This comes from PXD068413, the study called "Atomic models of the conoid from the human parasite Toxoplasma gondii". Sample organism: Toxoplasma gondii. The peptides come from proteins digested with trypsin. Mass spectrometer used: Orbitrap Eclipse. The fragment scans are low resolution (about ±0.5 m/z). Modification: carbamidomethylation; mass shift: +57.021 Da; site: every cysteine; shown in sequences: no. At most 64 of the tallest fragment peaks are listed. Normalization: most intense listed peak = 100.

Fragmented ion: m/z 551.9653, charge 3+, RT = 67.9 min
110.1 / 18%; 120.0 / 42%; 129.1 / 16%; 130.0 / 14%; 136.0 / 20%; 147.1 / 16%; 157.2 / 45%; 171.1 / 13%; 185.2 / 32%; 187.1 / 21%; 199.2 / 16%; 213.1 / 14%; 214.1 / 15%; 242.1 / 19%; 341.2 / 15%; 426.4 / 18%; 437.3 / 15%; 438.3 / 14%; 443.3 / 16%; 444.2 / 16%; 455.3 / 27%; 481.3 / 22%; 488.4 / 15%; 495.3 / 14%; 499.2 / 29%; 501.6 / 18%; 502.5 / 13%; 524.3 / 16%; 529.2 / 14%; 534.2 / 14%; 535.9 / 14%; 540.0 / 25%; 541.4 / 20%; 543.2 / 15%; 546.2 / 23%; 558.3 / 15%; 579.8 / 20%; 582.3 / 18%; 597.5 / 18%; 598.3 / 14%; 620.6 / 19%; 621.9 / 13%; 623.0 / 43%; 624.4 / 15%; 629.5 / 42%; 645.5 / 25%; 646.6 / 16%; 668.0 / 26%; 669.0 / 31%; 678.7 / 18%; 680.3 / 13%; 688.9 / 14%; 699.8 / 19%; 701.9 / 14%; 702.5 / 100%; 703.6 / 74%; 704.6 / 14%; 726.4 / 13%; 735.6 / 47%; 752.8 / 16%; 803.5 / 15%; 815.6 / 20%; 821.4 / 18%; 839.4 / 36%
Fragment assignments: 147.1 y(1) +K, 558.3 y(5), 645.5 y(6) +S, 702.5 y(7) +G, 815.6 y(8) +L, 242.1 b(2) +QL, 341.2 b(3) +V, 455.3 b(5) +GG, 839.4 b(9), 541.4 y(5)-NH3, 437.3 b(5)-H2O, 821.4 b(9)-H2O, 540.0 b(12)-H2O 2+, 546.2 parent-H2O 3+
Peptide candidates: {"QLVGGPDGDLGSNALLK": "99%"}
PTMs: none; Formula: C71H120N20O25; Error: +0.4 ppm; Matched intensity: 26%; Backbone bonds with an ion: 8 of 16; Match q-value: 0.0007; Organism: Toxoplasma gondii; Precursor neutral mass: 1652.874 Da